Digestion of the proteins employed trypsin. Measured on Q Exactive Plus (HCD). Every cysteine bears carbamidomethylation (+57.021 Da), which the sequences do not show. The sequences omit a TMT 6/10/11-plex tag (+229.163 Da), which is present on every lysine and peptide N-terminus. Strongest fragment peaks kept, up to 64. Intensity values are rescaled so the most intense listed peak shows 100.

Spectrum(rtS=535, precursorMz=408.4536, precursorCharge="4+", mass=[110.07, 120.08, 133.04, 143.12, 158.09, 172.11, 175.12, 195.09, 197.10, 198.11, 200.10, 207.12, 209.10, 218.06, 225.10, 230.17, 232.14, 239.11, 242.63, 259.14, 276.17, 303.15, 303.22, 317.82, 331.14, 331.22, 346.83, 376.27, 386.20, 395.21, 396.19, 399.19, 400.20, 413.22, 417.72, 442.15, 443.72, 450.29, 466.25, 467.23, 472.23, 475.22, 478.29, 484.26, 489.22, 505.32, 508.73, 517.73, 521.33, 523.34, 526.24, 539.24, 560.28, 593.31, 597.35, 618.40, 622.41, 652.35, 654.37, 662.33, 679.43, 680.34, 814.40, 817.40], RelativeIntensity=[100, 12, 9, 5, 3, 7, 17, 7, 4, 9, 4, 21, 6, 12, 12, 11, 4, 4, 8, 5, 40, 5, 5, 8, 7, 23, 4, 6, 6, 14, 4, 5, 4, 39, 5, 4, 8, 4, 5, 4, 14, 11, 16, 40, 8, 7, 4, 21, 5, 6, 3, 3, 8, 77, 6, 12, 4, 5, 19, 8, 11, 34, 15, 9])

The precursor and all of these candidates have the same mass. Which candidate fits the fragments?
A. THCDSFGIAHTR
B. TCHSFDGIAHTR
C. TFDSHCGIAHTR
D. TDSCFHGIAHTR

(C)
For the b and y ions, the match counts are 11 for A, 11 for B, 18 for C and 11 for D.

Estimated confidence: almost certain, 99%
Peaks accounted for: immonium H 110.07, immonium F 120.08, immonium C(cam) 133.04, y1-NH3 158.09, y1 175.12, int(SH-CO) 197.10, y3-H2O^2 198.11, y3^2 207.12, int(AH) 209.10, int(CG) 218.06, int(SH) 225.10, cleaved tag 230.17, int(HT) 239.11, y4^2 242.63, y2-NH3 259.14, y2 276.17, a1 303.22, y8^3 317.82, int(CGI) 331.14, b1 331.22, y9^3 346.83, y3-NH3 396.19, y7-NH3^2 399.19, b5-H2O^2 400.20, y3 413.22, int(SHCG) 442.15, a2 450.29, y4-H2O 466.25, y4-NH3 467.23, b2 478.29, y4 484.26, b6^2 489.22, b7-H2O^2 508.73, b7^2 517.73, b3 593.31, y5 597.35, a4 652.35, y6 654.37, b4-H2O 662.33, b4 680.34, y7 814.40, b5 817.40